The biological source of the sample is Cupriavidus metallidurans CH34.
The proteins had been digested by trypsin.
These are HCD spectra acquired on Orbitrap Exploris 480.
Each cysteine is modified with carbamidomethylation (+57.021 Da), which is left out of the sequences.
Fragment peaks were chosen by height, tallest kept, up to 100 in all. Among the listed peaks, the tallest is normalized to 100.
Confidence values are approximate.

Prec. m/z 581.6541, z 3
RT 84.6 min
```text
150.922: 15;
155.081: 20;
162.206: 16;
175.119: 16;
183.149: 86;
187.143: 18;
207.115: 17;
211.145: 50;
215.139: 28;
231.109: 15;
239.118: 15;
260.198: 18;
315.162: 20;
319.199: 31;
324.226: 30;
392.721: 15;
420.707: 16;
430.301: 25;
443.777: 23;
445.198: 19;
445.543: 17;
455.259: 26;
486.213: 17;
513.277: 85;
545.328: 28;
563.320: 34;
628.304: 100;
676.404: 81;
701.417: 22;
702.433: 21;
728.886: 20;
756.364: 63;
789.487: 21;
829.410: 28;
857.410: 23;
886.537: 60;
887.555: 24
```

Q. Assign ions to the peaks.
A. [(319.20, "y3"), (563.32, "y5"), (676.40, "y6"), (789.49, "y7"), (886.54, "y8"), (443.78, "y8++"), (513.28, "b5"), (628.30, "b6"), (756.36, "b7"), (857.41, "b8"), (829.41, "a8"), (183.15, "int PI-CO"), (187.14, "int LT-CO"), (211.15, "int PI"), (215.14, "int LT"), (324.23, "int PII")]

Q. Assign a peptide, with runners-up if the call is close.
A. LRGAN(+0.98)DQTPIIMLTAK
Match confidence: 95%
Other contenders: none found